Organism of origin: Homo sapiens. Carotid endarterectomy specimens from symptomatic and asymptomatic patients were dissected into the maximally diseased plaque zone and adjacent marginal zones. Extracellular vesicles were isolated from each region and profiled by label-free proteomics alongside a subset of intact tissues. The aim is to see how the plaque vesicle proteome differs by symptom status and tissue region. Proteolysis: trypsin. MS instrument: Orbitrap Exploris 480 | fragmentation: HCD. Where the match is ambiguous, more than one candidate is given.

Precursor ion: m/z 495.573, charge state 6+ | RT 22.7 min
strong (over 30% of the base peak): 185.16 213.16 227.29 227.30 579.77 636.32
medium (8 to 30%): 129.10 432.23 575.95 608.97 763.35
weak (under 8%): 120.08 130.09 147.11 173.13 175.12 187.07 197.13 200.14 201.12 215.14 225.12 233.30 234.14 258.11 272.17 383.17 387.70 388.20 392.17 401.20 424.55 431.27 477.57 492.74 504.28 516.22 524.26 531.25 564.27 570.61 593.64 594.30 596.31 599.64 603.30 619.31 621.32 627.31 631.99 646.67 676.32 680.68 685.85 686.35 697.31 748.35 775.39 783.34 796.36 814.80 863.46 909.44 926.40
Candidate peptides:
1) HTVDQTRPGAFERETVITM[Oxidation]SGDDHPR, probability 90%
Modified residues: oxidation on M19
Monoisotopic mass: 2967.3893 Da
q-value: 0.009
Source protein: Prolow-density lipoprotein receptor-related protein 1 (LRP1, Q07954)
Location: 2310-2335
Measured neutral mass: 2967.394 Da
Residues whose order the peaks leave open: H1-T15, T18-M19, S20-D22, D23-H24
What each peak is:
immonium F	120.08
y_1	175.12
y_2	272.17
y_7-H2O²⁺	383.17
y_7²⁺	392.17
prec-NH3⁶⁺	492.74
y_9²⁺	516.22
y_4	524.26
b_15³⁺	575.95
b_16³⁺	608.97
b_17³⁺	646.67
y_7	783.34